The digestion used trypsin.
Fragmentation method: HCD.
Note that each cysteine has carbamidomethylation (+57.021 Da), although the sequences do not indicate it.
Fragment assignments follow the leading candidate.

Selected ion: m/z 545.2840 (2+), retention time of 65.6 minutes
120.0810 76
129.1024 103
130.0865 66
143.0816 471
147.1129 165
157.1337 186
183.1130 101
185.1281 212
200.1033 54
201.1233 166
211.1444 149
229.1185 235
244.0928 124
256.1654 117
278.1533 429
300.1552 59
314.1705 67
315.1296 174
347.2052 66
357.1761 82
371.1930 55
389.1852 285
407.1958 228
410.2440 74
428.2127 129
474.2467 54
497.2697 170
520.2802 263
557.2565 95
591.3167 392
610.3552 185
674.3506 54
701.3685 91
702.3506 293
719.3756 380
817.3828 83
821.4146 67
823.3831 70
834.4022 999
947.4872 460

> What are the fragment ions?
y1 (147.11) | y2 (278.15) | y3 (407.20) | y4 (520.28) | y5 (591.32) | y6 (719.38) | y7 (834.40) | y8 (947.49) | y8++ (474.25) | b2 (143.08) | b3 (256.17) | b4 (371.19) | y1-H2O (129.10) | y1-NH3 (130.09) | y3-H2O (389.19) | y6-H2O (701.37) | y6-NH3 (702.35) | y7-NH3 (817.38) | internal AL-CO (157.13) | internal AL (185.13) | internal QA (200.10) | internal LN[Deamidated]-CO (201.12) | internal LN[Deamidated] (229.12) | internal N[Deamidated]Q (244.09) | internal ALN[Deamidated] (300.16) | internal ALE (314.17) | internal N[Deamidated]QA (315.13) | internal LN[Deamidated]Q (357.18) | internal ALN[Deamidated]Q (428.21)

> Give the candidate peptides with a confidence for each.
{"AALN[Deamidated]QALEMK": "almost certain, 99%"}

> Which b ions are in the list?
b2, b3 and b4.